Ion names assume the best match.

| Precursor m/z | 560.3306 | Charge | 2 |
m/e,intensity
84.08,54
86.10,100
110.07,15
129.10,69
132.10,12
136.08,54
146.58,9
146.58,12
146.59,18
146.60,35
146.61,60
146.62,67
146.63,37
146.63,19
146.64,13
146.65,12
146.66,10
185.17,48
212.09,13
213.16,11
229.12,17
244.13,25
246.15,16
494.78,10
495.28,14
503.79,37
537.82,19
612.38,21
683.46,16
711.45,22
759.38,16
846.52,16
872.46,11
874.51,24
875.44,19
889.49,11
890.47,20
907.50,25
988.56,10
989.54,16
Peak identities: 84.08 = K-NH3 immonium; 86.10 = L/I immonium; 132.10 = y1; 136.08 = Y immonium; 185.17 = a2; 213.16 = b2; 229.12 = y2-NH3; 246.15 = y2; 494.78 = b8 2+; 612.38 = b5; 683.46 = a6; 711.45 = b6; 846.52 = a7; 874.51 = b7; 889.49 = y7-H2O; 890.47 = y7-NH3; 907.50 = y7; 988.56 = b8
ID: VIDRKVYNI (prob. 98%)
Matched intensity: 47%
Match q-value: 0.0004
Measured neutral mass: 1118.647 Da
Order not shown by the fragments: V1-I2, D3-K5

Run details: Species of origin: Homo sapiens. Sample conditions: run type: fraction series; strain: SK-N-MC expressing HLA-A*02:01; material: cells; health: Ewing sarcoma; treatment: interferon gamma; dose: 100 IU/mL; time: 24 h; extract: HLA class I peptides (bb7.2 immunoprecipitation); fraction: 6. No protease was added before measurement. Instrument used: Orbitrap Fusion. Fragmentation used: HCD.